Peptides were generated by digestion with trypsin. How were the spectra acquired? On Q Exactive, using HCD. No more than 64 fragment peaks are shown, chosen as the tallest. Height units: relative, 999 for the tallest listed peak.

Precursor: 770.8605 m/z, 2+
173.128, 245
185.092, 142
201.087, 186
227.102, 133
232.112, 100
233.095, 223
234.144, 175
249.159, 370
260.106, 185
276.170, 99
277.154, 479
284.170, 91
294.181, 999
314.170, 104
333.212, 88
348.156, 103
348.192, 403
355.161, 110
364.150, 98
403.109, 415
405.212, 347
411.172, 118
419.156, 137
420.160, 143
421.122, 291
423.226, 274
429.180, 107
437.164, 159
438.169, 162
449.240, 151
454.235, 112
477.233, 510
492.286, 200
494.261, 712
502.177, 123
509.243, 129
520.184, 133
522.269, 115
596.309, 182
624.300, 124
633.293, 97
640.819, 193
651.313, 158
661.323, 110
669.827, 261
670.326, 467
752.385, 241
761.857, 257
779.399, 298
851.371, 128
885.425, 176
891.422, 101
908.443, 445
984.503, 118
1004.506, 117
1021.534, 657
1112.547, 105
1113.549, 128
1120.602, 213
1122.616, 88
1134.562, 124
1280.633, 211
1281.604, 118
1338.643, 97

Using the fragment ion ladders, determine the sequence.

A neutral mass of 1539.706 Da follows from the precursor at m/z 770.8605 with charge 2+.

y ions, from the C-terminus, starting at water plus a proton (19.018):
y2 294.181: +275.163 = tentatively F + K, order unknown
y4 522.269: +228.088 = tentatively M + P, or N + N, order unknown
y5 651.313: +129.044 = E
y6 779.399: +128.086 = K
y7 908.443: +129.044 = E
y8 1021.534: +113.091 = L/I
y9 1120.602: +99.068 = V
y10 1280.633: +160.031 = C(+57.02)
Remainder from the last y ion to MH+: 260.08 = tentatively E + M, order unknown

Beginning at a proton (1.007), read the b ions from the N-terminus:
b? 421.122: +420.115 = an unassigned stretch
b? 520.184: +99.062 = V

Result: {260.08}C(cam)VLEKE{228.088}{275.163}, incomplete where a mass is shown. L is written for L/I.

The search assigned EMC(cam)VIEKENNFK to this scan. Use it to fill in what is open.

- EM: calculated 260.083, observed 260.08
- NN: calculated 228.086, observed 228.088
- FK: calculated 275.163, observed 275.163
The peptide's calculated mass is 1539.706 Da.

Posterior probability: 0.99
Ions assigned: 294.18 -> y2, 522.27 -> y4, 651.31 -> y5, 779.40 -> y6, 908.44 -> y7, 1021.53 -> y8, 1120.60 -> y9, 1280.63 -> y10, 640.82 -> y10(2+), 421.12 -> b3, 520.18 -> b4, 276.17 -> y2-18, 277.15 -> y2-17, 633.29 -> y5-18, 891.42 -> y7-17, 1004.51 -> y8-17, 403.11 -> b3-18, 502.18 -> b4-18, 233.10 -> a2, 761.86 -> precursor-18(2+)